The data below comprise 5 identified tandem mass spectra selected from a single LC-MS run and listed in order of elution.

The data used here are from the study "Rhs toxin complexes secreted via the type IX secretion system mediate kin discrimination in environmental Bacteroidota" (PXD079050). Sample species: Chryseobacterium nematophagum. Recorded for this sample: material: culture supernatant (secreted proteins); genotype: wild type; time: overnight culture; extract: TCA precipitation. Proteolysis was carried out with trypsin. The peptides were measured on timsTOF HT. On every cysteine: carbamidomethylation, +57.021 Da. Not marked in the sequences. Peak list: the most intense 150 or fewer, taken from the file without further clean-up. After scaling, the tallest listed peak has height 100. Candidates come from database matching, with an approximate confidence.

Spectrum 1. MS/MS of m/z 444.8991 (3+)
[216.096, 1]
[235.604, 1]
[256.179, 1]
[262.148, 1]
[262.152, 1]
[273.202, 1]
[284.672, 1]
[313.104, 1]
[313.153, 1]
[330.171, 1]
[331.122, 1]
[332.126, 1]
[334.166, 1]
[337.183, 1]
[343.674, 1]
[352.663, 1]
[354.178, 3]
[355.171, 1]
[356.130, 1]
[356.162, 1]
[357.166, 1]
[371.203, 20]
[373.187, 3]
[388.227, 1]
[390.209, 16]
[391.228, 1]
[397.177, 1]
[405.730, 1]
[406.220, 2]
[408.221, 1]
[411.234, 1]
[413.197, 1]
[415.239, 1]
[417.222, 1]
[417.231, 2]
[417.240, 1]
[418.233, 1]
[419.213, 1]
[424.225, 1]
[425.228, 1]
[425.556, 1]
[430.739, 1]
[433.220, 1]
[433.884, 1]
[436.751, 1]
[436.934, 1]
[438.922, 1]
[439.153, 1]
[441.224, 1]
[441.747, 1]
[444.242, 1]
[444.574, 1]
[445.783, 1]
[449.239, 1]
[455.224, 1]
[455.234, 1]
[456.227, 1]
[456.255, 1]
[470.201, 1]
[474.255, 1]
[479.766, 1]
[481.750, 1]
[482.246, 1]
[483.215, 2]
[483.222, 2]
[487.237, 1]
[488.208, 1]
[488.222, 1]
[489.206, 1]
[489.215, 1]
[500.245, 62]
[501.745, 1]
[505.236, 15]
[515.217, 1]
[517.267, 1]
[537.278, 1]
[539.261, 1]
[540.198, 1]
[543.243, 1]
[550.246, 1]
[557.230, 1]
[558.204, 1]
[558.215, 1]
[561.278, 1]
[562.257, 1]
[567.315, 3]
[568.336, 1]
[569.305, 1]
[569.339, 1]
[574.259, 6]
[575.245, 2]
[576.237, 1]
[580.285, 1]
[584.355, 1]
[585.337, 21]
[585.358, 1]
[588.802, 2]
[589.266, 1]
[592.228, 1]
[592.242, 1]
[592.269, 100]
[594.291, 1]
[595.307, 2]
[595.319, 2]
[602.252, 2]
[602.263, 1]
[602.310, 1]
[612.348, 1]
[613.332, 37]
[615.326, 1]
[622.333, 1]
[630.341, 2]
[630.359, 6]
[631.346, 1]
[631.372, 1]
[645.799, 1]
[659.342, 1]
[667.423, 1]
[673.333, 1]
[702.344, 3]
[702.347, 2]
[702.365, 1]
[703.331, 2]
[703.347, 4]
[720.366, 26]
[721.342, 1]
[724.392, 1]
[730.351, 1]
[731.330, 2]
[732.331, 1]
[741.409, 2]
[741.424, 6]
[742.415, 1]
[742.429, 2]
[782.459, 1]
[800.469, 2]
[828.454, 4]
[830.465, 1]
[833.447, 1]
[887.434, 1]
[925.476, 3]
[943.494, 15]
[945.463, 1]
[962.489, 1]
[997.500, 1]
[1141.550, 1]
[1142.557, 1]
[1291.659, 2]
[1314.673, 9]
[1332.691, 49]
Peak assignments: 592.269 -> y_5; 500.245 -> b_4; 1332.691 -> precursor; 613.332 -> b_5; 720.366 -> y_6; 585.337 -> a_5; 371.203 -> b_3; 574.259 -> y_5-H2O; 741.424 -> b_6; 703.347 -> y_6-NH3; 575.245 -> y_5-NH3; 702.347 -> y_6-H2O; 595.319 -> b_5-H2O; 742.429 -> b_6 isotope; 417.231 -> y_7^2; 833.447 -> y_7; 724.392 -> b_6-NH3; 945.463 -> y_8-NH3; 481.750 -> y_8^2; 962.489 -> y_8; 622.333 -> y_10-H2O^2; 408.221 -> y_7-H2O^2
ID: ALWELKEMNAK
Estimated confidence: fairly confident, 90%
Modified residues: none
Molecular formula: C60H97N15O17S
Protein match: Teneurin-like YD-shell domain-containing protein (D1632_10710, A0A3M7LBY0)

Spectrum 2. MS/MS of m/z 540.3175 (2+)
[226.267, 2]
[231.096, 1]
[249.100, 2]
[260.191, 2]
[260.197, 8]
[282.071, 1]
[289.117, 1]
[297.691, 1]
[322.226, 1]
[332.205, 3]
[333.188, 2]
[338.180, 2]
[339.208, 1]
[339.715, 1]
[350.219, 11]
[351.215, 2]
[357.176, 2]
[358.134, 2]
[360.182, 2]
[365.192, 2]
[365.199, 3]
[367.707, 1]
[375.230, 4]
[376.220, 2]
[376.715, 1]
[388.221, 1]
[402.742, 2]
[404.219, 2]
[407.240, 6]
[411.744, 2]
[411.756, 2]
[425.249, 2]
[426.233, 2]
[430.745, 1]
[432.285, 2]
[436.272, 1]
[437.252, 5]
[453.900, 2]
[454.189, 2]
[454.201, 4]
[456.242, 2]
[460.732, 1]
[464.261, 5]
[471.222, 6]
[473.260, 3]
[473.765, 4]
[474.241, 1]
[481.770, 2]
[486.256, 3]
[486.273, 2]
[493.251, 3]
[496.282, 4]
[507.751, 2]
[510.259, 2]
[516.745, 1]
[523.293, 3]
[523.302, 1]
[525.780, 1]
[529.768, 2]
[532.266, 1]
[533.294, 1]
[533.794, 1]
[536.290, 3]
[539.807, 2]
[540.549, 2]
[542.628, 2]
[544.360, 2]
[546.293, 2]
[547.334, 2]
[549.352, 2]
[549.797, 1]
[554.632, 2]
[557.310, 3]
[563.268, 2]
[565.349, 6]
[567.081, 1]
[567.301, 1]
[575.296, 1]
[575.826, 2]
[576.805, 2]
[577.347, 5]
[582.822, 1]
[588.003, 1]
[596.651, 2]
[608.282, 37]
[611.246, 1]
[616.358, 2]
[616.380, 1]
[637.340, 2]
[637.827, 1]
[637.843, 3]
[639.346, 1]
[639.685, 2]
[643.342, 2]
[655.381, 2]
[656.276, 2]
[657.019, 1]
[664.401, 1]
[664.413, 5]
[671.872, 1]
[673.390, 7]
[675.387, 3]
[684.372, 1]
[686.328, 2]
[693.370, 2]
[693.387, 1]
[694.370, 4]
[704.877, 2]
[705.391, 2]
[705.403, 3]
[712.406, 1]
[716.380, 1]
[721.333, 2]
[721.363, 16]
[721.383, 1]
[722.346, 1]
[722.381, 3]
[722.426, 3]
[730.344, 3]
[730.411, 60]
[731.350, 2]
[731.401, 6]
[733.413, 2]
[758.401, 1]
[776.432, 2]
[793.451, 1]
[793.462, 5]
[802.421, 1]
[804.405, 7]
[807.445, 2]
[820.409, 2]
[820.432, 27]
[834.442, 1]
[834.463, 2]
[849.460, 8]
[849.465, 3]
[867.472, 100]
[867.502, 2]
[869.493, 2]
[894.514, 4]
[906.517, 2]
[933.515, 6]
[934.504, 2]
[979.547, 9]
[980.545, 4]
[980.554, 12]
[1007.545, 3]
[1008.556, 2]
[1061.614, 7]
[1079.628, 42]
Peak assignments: 867.472 -> y_8; 730.411 -> y_7; 1079.628 -> precursor; 820.432 -> b_8; 980.554 -> y_9; 350.219 -> b_3; 849.460 -> y_8-H2O; 260.197 -> y_2; 673.390 -> y_6; 933.515 -> b_9; 407.240 -> b_4; 577.347 -> b_6; 464.261 -> b_5; 486.256 -> y_4-NH3; 705.403 -> b_7; 332.205 -> b_3-H2O; 655.381 -> y_6-H2O; 549.352 -> a_6; 481.770 -> y_9-H2O^2; 357.176 -> int IQD; 365.192 -> int LHGG; 712.406 -> y_7-H2O; 322.226 -> a_3; 802.421 -> b_8-H2O
ID: VLHGGIQDLK
Estimated confidence: confident, 99%
Modified residues: none
Molecular formula: C48H82N14O14
Protein match: Aminotransferase class I/II-fold pyridoxal phosphate-dependent enzyme (D1632_11650, A0A3M7L6C9)

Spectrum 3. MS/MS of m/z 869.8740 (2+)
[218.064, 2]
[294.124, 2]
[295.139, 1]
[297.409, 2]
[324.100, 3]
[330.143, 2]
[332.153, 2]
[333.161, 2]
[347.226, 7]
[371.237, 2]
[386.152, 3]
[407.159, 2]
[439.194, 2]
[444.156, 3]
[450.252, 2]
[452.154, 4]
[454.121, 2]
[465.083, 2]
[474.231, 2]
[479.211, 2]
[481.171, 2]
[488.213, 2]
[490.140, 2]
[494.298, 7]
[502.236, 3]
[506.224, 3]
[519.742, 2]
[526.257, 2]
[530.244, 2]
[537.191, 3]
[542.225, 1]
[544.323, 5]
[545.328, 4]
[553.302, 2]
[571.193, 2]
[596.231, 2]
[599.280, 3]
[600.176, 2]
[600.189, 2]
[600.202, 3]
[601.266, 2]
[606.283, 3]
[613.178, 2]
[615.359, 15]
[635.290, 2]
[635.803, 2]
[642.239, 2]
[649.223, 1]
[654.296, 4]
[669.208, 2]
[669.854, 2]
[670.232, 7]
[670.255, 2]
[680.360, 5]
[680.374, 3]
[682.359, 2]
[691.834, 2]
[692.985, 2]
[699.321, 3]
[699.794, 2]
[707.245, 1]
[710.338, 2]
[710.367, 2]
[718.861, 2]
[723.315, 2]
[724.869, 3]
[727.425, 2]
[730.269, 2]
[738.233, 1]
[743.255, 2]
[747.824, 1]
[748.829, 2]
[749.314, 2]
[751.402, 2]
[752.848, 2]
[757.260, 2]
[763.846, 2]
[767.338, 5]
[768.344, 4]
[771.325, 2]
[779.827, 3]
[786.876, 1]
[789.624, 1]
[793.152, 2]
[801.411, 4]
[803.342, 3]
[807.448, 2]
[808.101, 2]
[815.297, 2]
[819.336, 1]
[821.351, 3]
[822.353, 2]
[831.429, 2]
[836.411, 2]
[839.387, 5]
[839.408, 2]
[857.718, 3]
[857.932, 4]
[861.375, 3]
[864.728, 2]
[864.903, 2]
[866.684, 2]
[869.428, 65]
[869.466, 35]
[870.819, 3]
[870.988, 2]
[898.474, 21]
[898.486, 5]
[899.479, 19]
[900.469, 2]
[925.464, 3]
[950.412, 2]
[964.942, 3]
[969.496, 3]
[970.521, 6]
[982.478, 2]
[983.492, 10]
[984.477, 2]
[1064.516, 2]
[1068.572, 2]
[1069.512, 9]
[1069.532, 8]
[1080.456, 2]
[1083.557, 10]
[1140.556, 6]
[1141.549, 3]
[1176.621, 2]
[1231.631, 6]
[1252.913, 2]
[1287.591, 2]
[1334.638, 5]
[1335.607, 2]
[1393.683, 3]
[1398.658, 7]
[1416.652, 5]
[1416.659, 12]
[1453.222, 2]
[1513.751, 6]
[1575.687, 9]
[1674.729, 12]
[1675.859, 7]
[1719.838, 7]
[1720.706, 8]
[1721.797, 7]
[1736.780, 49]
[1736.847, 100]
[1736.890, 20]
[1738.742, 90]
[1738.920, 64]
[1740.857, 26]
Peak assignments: 1738.742 -> precursor; 1069.512 -> y_11; 1575.687 -> y_15; 494.298 -> y_4; 670.232 -> b_5; 347.226 -> y_3; 1140.556 -> y_12; 680.360 -> y_6; 452.154 -> b_3; 699.321 -> y_14-H2O^2; 925.464 -> y_9; 861.375 -> precursor-NH3^2; 324.100 -> b_2; 779.827 -> y_15-NH3^2; 982.478 -> y_10; 757.260 -> b_6; 526.257 -> y_11-H2O^2; 751.402 -> y_7; 635.290 -> y_13-H2O^2; 1287.591 -> y_13; 642.239 -> a_5
ID: YCQM(+15.99)ASGSSAGEFISK
Estimated confidence: fairly confident, 90%
Modified residues: oxidation on M4
Molecular formula: C72H111N19O27S2

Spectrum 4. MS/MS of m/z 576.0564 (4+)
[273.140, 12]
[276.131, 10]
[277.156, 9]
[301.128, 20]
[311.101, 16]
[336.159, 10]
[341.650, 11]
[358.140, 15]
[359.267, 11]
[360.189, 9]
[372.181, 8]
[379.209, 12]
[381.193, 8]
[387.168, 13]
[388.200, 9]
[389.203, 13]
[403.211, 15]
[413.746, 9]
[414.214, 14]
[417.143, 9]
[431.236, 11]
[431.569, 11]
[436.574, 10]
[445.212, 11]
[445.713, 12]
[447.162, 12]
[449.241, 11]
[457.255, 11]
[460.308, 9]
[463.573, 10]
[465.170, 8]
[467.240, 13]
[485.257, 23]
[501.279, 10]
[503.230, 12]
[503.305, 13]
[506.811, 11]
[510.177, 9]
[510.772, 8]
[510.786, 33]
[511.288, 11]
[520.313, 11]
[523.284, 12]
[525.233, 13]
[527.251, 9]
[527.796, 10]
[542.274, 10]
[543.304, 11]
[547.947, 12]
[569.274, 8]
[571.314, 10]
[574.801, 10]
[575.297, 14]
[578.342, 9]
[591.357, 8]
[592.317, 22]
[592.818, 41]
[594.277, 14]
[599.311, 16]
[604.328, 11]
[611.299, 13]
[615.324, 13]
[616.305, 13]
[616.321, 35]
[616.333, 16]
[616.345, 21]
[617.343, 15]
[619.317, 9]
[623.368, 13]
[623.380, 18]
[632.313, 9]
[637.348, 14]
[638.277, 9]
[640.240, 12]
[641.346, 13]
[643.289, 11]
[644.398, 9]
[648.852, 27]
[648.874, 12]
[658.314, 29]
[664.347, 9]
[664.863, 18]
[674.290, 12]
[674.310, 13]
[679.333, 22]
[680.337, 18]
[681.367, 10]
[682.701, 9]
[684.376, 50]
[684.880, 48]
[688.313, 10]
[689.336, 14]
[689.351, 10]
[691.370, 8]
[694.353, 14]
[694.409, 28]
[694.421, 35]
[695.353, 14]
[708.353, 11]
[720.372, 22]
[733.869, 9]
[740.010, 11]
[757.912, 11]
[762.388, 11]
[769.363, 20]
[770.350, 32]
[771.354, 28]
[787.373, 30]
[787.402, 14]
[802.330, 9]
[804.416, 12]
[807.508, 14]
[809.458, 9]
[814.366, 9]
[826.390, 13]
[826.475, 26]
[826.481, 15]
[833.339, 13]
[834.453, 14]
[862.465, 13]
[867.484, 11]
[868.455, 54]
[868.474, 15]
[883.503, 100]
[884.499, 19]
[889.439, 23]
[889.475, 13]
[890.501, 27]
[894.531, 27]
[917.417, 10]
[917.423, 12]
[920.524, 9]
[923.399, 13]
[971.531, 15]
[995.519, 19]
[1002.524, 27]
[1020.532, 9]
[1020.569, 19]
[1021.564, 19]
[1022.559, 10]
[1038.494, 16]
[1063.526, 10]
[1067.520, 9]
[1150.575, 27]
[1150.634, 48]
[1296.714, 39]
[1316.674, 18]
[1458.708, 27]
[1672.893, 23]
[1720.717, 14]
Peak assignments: 883.503 -> y_8; 684.376 -> y_12^2; 684.880 -> y_12^2 isotope; 1296.714 -> y_11; 510.786 -> y_9^2; 770.350 -> b_7-NH3; 787.373 -> b_7; 771.354 -> b_7-NH3 isotope; 648.852 -> y_11^2; 1458.708 -> b_13-NH3; 592.317 -> y_10^2; 616.345 -> y_5; 769.363 -> b_7-H2O; 1020.569 -> y_9; 1021.564 -> y_9 isotope; 884.499 -> y_8 isotope; 599.311 -> y_5-NH3; 826.481 -> y_7; 617.343 -> y_5 isotope; 414.214 -> int IYH; 616.305 -> b_5; 917.423 -> b_8-NH3; 757.912 -> y_13^2; 511.288 -> y_9^2 isotope; 1022.559 -> y_9 2nd isotope; 501.279 -> b_4; 632.313 -> b_11-H2O^2; 413.746 -> y_7^2; 388.200 -> b_3; 809.458 -> y_7-NH3
ID: CKVIDNGFAIYHGPINQNLK
Estimated confidence: fairly confident, 90%
Modified residues: only the fixed ones
Molecular formula: C103H161N29O29S
Protein match: 1-phosphatidylinositol phosphodiesterase (D1632_04085, A0A3M7LGE2)

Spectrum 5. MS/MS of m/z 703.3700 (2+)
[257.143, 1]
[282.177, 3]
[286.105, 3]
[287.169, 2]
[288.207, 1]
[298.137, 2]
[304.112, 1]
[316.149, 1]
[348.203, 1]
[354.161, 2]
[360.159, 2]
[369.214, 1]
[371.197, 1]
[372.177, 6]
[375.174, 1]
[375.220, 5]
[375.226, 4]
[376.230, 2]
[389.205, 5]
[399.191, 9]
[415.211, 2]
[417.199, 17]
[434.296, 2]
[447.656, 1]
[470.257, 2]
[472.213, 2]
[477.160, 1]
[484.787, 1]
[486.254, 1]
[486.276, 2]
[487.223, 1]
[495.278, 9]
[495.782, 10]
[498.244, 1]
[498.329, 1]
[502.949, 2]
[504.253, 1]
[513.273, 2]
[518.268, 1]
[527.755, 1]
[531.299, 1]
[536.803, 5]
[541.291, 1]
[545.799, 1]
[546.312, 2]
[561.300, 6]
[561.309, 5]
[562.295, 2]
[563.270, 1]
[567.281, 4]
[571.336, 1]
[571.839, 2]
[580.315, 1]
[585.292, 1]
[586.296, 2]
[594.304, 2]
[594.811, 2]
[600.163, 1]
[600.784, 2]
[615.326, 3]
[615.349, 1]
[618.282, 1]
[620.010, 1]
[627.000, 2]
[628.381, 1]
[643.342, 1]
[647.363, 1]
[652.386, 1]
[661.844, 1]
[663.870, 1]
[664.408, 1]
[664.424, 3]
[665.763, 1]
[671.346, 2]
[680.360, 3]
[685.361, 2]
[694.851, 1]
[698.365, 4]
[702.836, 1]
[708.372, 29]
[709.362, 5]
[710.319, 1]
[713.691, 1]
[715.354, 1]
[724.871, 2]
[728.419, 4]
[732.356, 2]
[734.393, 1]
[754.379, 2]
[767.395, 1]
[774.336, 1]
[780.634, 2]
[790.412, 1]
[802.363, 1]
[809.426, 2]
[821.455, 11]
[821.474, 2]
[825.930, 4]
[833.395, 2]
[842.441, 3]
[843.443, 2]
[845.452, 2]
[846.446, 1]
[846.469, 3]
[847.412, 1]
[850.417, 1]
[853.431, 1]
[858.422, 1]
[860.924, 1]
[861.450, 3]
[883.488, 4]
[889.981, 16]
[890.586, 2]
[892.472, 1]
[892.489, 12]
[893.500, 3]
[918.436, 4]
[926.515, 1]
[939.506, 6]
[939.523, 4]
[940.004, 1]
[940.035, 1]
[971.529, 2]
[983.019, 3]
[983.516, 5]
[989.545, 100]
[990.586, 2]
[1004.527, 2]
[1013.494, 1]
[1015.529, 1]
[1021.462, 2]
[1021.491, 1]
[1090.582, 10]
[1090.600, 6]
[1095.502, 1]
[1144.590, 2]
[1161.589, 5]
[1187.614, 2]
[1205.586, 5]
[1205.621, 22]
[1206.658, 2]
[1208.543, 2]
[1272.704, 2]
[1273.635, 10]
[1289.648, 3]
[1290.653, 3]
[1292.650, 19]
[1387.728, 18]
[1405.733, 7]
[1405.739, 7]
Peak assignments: 989.545 -> y_8; 708.372 -> y_5; 1205.621 -> y_10; 1292.650 -> y_11; 417.199 -> b_4; 892.489 -> y_7; 821.455 -> y_6; 495.782 -> y_8^2 isotope; 399.191 -> b_4-H2O; 495.278 -> y_8^2; 1405.733 -> precursor; 1090.600 -> y_9; 561.300 -> y_4; 389.205 -> a_4; 536.803 -> y_9-H2O^2; 698.365 -> b_7; 567.281 -> b_6-H2O; 375.226 -> y_3; 893.500 -> y_7 isotope; 615.326 -> int PAIFW; 680.360 -> b_7-H2O; 286.105 -> int SDT-H2O; 1187.614 -> y_10-H2O; 845.452 -> b_8; 971.529 -> y_8-H2O; 594.811 -> y_10-NH3^2; 486.276 -> y_8-H2O^2; 1144.590 -> b_10; 298.137 -> b_3-H2O; 594.304 -> y_10-H2O^2; 316.149 -> b_3; 545.799 -> y_9^2; 585.292 -> b_6; 1013.494 -> b_9-H2O; 694.851 -> precursor-NH3^2; 304.112 -> int SDT
ID: LSDTPAIFWLDK
Estimated confidence: confident, 99%
Modified residues: none
Molecular formula: C67H100N14O19